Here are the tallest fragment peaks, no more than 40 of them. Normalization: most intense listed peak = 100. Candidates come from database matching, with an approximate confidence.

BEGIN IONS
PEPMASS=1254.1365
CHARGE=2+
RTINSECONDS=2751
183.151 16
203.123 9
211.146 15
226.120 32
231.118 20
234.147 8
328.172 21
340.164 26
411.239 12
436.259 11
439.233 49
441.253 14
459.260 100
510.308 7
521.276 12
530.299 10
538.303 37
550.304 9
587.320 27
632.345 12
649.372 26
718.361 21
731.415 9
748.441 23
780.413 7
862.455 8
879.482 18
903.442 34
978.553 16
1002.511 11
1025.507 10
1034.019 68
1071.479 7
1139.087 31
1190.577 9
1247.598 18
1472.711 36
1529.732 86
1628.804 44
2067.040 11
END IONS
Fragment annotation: {"183.151": "int. PL-CO", "203.123": "a(2)", "211.146": "int. PL", "226.120": "int. PQ", "231.118": "b(2)", "234.147": "y(2)", "328.172": "b(3)", "340.164": "int. PQN", "436.259": "int. PLPQ", "439.233": "int. PQNV", "441.253": "b(4)", "459.260": "y(4)", "530.299": "y(5)", "538.303": "int. PQNVV", "550.304": "int. PLPQN", "587.320": "y(6)", "649.372": "int. PLPQNV", "718.361": "y(7)", "780.413": "b(7)", "862.455": "b(8)-NH3", "879.482": "b(8)", "903.442": "y(9)", "978.553": "b(9)", "1002.511": "y(10)", "1025.507": "y(21)-NH3^2", "1034.019": "y(21)^2", "1139.087": "y(23)^2", "1190.577": "y(12)", "1247.598": "y(13)", "1472.711": "y(15)", "1529.732": "y(16)", "1628.804": "y(17)", "2067.040": "y(21)"}
Sequences that fit:
  VMPLPQNVVGPQGGMVGQMGAPQSK (0.99)
Modifications: none; Calculated monoisotopic mass: 2506.2495 Da; Precursor mass error: +3.6 ppm; Share of listed intensity explained: 91%; Protein: Stromal membrane-associated protein 1 (SMAP1, Q8IYB5); Species: Homo sapiens

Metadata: organism=Homo sapiens. Tandem mass spectra were obtained by HCD.